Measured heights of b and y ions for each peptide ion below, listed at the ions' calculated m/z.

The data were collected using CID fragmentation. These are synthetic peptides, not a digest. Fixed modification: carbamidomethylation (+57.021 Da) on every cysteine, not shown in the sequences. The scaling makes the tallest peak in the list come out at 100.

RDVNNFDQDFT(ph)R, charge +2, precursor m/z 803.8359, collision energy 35
272.135 4 b2
371.204 2 b3
431.161 1 y6 2+
485.247 5 b4
503.201 6 y3
504.695 2 y7 2+
599.290 4 b5
618.228 3 y4
626.273 1 b10 2+
668.272 7 y10 2+
716.780 1 b11 2+
746.287 43 y5
746.358 100 b6
861.385 66 b7
989.444 5 b8
1008.382 2 y7
1104.470 48 b9
1122.425 1 y8
1236.468 1 y9
1251.539 7 b10
1335.536 9 y10
1432.553 1 b11

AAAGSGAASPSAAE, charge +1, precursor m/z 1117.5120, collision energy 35
415.194 2 b6
474.219 44 y5
486.231 5 b7
557.268 8 b8
561.251 41 y6
632.289 11 y7
644.300 41 b9
703.326 6 y8
741.353 6 b10
760.347 22 y9
828.385 28 b11
847.379 9 y10
899.422 76 b12
904.401 31 y11
970.459 100 b13
975.438 29 y12
1046.475 2 y13

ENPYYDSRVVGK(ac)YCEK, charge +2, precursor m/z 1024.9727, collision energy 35
436.186 12 y3
504.209 4 b4
562.754 1 b9 2+
590.811 2 y9 2+
599.249 41 y4
634.327 34 y10 2+
640.799 1 b11 2+
667.272 4 b5
769.355 13 y5
773.372 7 y12 2+
782.299 10 b6
826.376 80 y6
854.904 4 y13 2+
869.331 1 b7
887.399 1 b14 2+
903.430 100 y14 2+
925.445 26 y7
951.920 9 b15 2+
960.451 64 y15 2+
1124.501 14 b9
1180.614 5 y9
1223.569 71 b10
1267.646 93 y10
1280.591 14 b11
1382.673 23 y11
1450.696 44 b12
1545.737 15 y12
1613.759 24 b13
1773.790 3 b14
1805.853 3 y14
1902.833 9 b15

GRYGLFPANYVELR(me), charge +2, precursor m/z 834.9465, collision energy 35
302.219 34 y2
377.193 3 b3
431.261 3 y3
434.215 2 b4
488.754 5 b9 2+
530.330 7 y4
547.299 5 b5
561.801 4 y9 2+
570.285 6 b10 2+
618.343 2 y10 2+
619.819 5 b11 2+
646.854 4 y11 2+
684.341 4 b12 2+
693.393 4 y5
694.367 19 b6
728.385 4 y12 2+
740.883 3 b13 2+
791.420 5 b7
806.436 19 y13 2+
807.436 11 y6
862.457 3 b8
878.473 4 y7
975.526 74 y8
976.500 26 b9
1122.594 28 y9
1139.563 10 b10
1235.678 4 y10
1238.632 13 b11
1292.700 10 y11
1367.674 100 b12
1455.763 20 y12
1480.758 24 b13

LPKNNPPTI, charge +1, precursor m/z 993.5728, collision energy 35
330.202 6 y3
339.239 4 b3
427.255 100 y4
453.282 6 b4
541.298 11 y5
567.325 51 b5
655.341 8 y6
664.378 23 b6
761.430 1 b7
783.436 73 y7
862.478 21 b8
880.489 25 y8

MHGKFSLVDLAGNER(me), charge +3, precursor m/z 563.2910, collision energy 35
189.135 8 y1
216.614 2 y3 2+
227.615 3 b4 2+
245.124 3 y4 2+
269.107 14 b2
280.643 6 y5 2+
301.149 3 b5 2+
318.177 7 y2
326.128 2 b3
337.185 6 y6 2+
344.665 3 b6 2+
394.698 5 y7 2+
401.207 6 b7 2+
432.220 12 y3
444.233 5 y8 2+
450.742 20 b8 2+
454.223 8 b4
489.242 93 y4
500.775 7 y9 2+
508.255 39 b9 2+
544.291 100 y10 2+
560.279 3 y5
600.316 43 b11 2+
601.292 32 b5
628.826 6 b12 2+
673.363 22 y6
681.872 5 y12 2+
685.848 3 b13 2+
688.324 4 b6
710.383 41 y13 2+
750.369 11 b14 2+
778.913 13 y14 2+
788.390 39 y7
801.408 5 b7
887.458 4 y8
900.476 8 b8
1000.542 1 y9
1015.503 2 b9
1128.587 1 b10

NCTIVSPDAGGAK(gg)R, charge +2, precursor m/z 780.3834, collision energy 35
275.081 12 b2
376.129 7 b3
417.257 4 y2
443.230 5 y8 2+
486.746 3 y9 2+
488.294 3 y3
489.213 13 b4
545.315 4 y4
588.281 20 b5
592.823 2 y11 2+
602.337 10 y5
643.347 8 y12 2+
673.374 20 y6
675.313 13 b6
693.328 1 b13 2+
723.362 21 y13 2+
772.366 14 b7
788.401 4 y7
885.454 73 y8
887.393 8 b8
958.430 2 b9
972.486 100 y9
1015.451 2 b10
1071.554 65 y10
1072.473 39 b11
1143.510 1 b12
1184.638 10 y11
1285.686 11 y12
1385.648 4 b13

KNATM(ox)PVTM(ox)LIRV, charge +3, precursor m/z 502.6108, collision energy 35
157.595 4 b3 2+
243.145 2 b2
274.187 19 y2
281.636 5 b5 2+
314.182 4 b3
324.199 6 y5 2+
330.163 5 b6 2+
374.723 25 y6 2+
379.697 55 b7 2+
387.271 27 y3
415.230 7 b4
424.257 2 y7 2+
430.221 40 b8 2+
472.784 49 y8 2+
546.301 6 y9 2+
560.280 14 b10 2+
562.265 42 b5
596.825 10 y10 2+
616.823 22 b11 2+
632.344 4 y11 2+
647.391 23 y5
659.318 4 b6
689.365 34 y12 2+
694.873 64 b12 2+
748.439 100 y6
758.387 11 b7
859.434 2 b8
944.560 5 y8